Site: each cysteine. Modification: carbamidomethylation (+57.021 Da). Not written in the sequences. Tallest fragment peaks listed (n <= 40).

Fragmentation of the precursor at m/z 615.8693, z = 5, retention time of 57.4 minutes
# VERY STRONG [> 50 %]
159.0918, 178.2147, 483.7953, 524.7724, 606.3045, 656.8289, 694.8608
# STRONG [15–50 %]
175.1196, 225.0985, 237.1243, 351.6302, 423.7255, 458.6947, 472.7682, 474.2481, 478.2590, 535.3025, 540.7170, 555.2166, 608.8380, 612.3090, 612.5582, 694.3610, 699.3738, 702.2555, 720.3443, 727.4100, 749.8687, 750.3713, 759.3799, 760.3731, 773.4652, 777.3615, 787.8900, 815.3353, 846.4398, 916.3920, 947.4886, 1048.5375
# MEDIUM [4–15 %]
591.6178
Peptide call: SHSDQM[+15.9949]LTCNSDGQWTYTTFCVHKR
Est. probability: 99%
Theoretical neutral mass: 3074.3069 Da | Intensity explained: 51% | Bonds covered: 13 of 24 | Stretches of unproven order: S1-H2, S3-Q5, C9-Q14, C21-K24
Fragment assignments: 175.1196 -> y1, 699.3738 -> y5, 846.4398 -> y6, 423.7255 -> y6^2, 947.4886 -> y7, 474.2481 -> y7^2, 1048.5375 -> y8, 524.7724 -> y8^2, 606.3045 -> y9^2, 656.8289 -> y10^2, 749.8687 -> y11^2, 225.0985 -> b2, 555.2166 -> b5, 702.2555 -> b6, 351.6302 -> b6^2, 815.3353 -> b7, 916.3920 -> b8, 458.6947 -> b8^2, 159.0918 -> Imm-W, 750.3713 -> y11^2+i

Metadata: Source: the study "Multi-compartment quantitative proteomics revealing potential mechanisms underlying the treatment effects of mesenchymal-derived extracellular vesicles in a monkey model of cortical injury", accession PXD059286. Taxon: Macaca mulatta. Sample details: material: depleted plasma; health: cortical injury of primary motor cortex; time: 14 days after injury (before second infusion). Protein digestion was performed with trypsin. How were the spectra acquired? On Orbitrap Fusion Lumos, using HCD.